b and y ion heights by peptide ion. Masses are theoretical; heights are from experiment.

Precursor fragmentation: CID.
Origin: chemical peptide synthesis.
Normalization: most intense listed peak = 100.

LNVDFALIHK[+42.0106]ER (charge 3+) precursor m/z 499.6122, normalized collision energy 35
> 228.134 (I=16) <b2>
> 306.167 (I=1) <y4++>
> 327.203 (I=5) <b3>
> 362.709 (I=1) <y5++>
> 419.251 (I=3) <y6++>
> 442.230 (I=1) <b4>
> 454.769 (I=11) <y7++>
> 474.267 (I=1) <y3>
> 528.303 (I=33) <y8++>
> 585.817 (I=48) <y9++>
> 611.326 (I=2) <y4>
> 635.351 (I=100) <y10++>
> 692.373 (I=17) <y11++>

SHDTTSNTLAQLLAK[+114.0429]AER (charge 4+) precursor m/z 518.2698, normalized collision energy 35
> 175.119 (I=2) <y1>
> 225.098 (I=4) <b2>
> 271.614 (I=2) <b5++>
> 304.162 (I=5) <y2>
> 305.519 (I=1) <y7+++>
> 309.172 (I=9) <y4++>
> 315.130 (I=3) <b6++>
> 340.125 (I=1) <b3>
> 344.690 (I=24) <y5++>
> 372.151 (I=5) <b7++>
> 375.199 (I=13) <y3>
> 401.233 (I=7) <y6++>
> 409.579 (I=9) <y10+++>
> 422.675 (I=11) <b8++>
> 441.173 (I=2) <b4>
> 443.261 (I=6) <y11+++>
> 457.775 (I=3) <y7++>
> 479.217 (I=21) <b9++>
> 481.276 (I=6) <y12+++>
> 542.221 (I=5) <b5>
> 543.969 (I=1) <y14+++>
> 557.322 (I=100) <y9++>
> 565.960 (I=3) <b15+++>
> 577.651 (I=4) <y15+++>
> 578.765 (I=1) <b11++>
> 589.639 (I=2) <b16+++>
> 613.864 (I=28) <y10++>
> 615.994 (I=2) <y16+++>
> 617.337 (I=11) <y4>
> 629.253 (I=6) <b6>
> 635.307 (I=2) <b12++>
> 661.680 (I=1) <y17+++>
> 664.388 (I=15) <y11++>
> 688.374 (I=18) <y5>
> 691.849 (I=5) <b13++>
> 721.410 (I=14) <y12++>
> 727.368 (I=2) <b14++>
> 743.295 (I=8) <b7>
> 764.926 (I=3) <y13++>
> 801.458 (I=3) <y6>
> 844.343 (I=3) <b8>

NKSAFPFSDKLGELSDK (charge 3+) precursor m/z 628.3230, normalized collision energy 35
> 201.111 (I=1) <b4++>
> 243.145 (I=2) <b2>
> 262.140 (I=5) <y2>
> 323.171 (I=2) <b6++>
> 330.177 (I=10) <b3>
> 349.172 (I=8) <y3>
> 381.206 (I=3) <y7++>
> 401.214 (I=10) <b4>
> 445.253 (I=20) <y8++>
> 462.256 (I=15) <y4>
> 497.735 (I=2) <b9++>
> 502.767 (I=8) <y9++>
> 546.283 (I=11) <y10++>
> 548.283 (I=33) <b5>
> 561.783 (I=6) <b10++>
> 591.298 (I=10) <y5>
> 618.325 (I=24) <b11++>
> 619.817 (I=12) <y11++>
> 645.336 (I=3) <b6>
> 646.835 (I=4) <b12++>
> 648.320 (I=45) <y6>
> 668.343 (I=63) <y12++>
> 711.357 (I=13) <b13++>
> 741.877 (I=40) <y13++>
> 761.404 (I=40) <y7>
> 767.899 (I=5) <b14++>
> 777.396 (I=100) <y14++>
> 792.404 (I=41) <b7>
> 811.415 (I=19) <b15++>
> 820.912 (I=33) <y15++>
> 868.928 (I=20) <b16++>
> 879.436 (I=4) <b8>
> 884.959 (I=30) <y16++>
> 889.499 (I=6) <y8>
> 994.463 (I=15) <b9>
> 1004.526 (I=2) <y9>
> 1091.558 (I=7) <y10>
> 1122.558 (I=3) <b10>
> 1238.626 (I=1) <y11>
> 1335.679 (I=2) <y12>

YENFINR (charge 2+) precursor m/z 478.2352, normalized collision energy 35
> 175.119 (I=3) <y1>
> 289.162 (I=12) <y2>
> 293.113 (I=46) <b2>
> 396.704 (I=1) <y6++>
> 402.246 (I=27) <y3>
> 407.156 (I=10) <b3>
> 549.314 (I=19) <y4>
> 554.225 (I=8) <b4>
> 663.357 (I=100) <y5>
> 667.309 (I=4) <b5>
> 781.352 (I=1) <b6>
> 792.400 (I=7) <y6>

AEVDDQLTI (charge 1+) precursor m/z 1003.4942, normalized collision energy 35
> 415.182 (I=3) <b4>
> 474.292 (I=3) <y4>
> 530.209 (I=5) <b5>
> 589.319 (I=2) <y5>
> 658.268 (I=21) <b6>
> 704.346 (I=3) <y6>
> 771.352 (I=100) <b7>
> 803.415 (I=8) <y7>
> 872.400 (I=85) <b8>

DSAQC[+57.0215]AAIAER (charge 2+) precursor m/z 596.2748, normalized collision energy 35
> 175.119 (I=5) <y1>
> 203.066 (I=2) <b2>
> 274.103 (I=5) <b3>
> 304.162 (I=19) <y2>
> 375.199 (I=100) <y3>
> 402.162 (I=14) <b4>
> 459.727 (I=32) <y8++>
> 488.283 (I=50) <y4>
> 495.245 (I=40) <y9++>
> 538.761 (I=5) <y10++>
> 559.320 (I=41) <y5>
> 562.193 (I=18) <b5>
> 630.357 (I=41) <y6>
> 633.230 (I=16) <b6>
> 704.267 (I=28) <b7>
> 790.388 (I=83) <y7>
> 817.351 (I=58) <b8>
> 888.388 (I=16) <b9>
> 918.446 (I=20) <y8>
> 989.483 (I=4) <y9>
> 1017.431 (I=12) <b10>

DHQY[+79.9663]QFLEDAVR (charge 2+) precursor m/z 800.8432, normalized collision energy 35
> 253.093 (I=17) <b2>
> 274.187 (I=4) <y2>
> 345.224 (I=25) <y3>
> 381.152 (I=9) <b3>
> 450.158 (I=1) <b6++>
> 460.251 (I=22) <y4>
> 571.221 (I=3) <b8++>
> 589.294 (I=31) <y5>
> 610.771 (I=1) <y9++>
> 624.181 (I=11) <b4>
> 628.735 (I=3) <b9++>
> 664.253 (I=1) <b10++>
> 674.800 (I=12) <y10++>
> 702.378 (I=24) <y6>
> 713.787 (I=2) <b11++>
> 743.330 (I=100) <y11++>
> 752.240 (I=21) <b5>
> 849.446 (I=27) <y7>
> 899.308 (I=13) <b6>
> 977.505 (I=23) <y8>
> 1012.392 (I=17) <b7>
> 1141.435 (I=16) <b8>
> 1220.535 (I=41) <y9>
> 1256.462 (I=38) <b9>
> 1327.499 (I=5) <b10>
> 1348.593 (I=14) <y10>
> 1426.568 (I=10) <b11>

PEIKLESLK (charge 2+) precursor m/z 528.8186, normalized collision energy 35
> 227.103 (I=46) <b2>
> 260.197 (I=3) <y2>
> 340.187 (I=14) <b3>
> 347.229 (I=20) <y3>
> 355.708 (I=1) <b6++>
> 399.224 (I=2) <b7++>
> 415.771 (I=15) <y7++>
> 455.766 (I=3) <b8++>
> 468.282 (I=9) <b4>
> 476.271 (I=12) <y4>
> 480.292 (I=10) <y8++>
> 581.366 (I=5) <b5>
> 589.356 (I=29) <y5>
> 710.408 (I=19) <b6>
> 717.451 (I=38) <y6>
> 797.440 (I=5) <b7>
> 830.535 (I=100) <y7>
> 910.524 (I=24) <b8>
> 959.577 (I=12) <y8>

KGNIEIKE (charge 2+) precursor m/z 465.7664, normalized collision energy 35
> 148.060 (I=12) <y1>
> 186.124 (I=2) <b2>
> 207.129 (I=2) <b4++>
> 276.155 (I=33) <y2>
> 300.167 (I=2) <b3>
> 328.192 (I=2) <b6++>
> 373.208 (I=6) <y6++>
> 389.239 (I=54) <y3>
> 392.240 (I=13) <b7++>
> 401.719 (I=31) <y7++>
> 413.251 (I=12) <b4>
> 518.282 (I=8) <y4>
> 542.293 (I=48) <b5>
> 631.366 (I=4) <y5>
> 655.377 (I=100) <b6>
> 745.409 (I=6) <y6>
> 783.472 (I=46) <b7>
> 802.430 (I=38) <y7>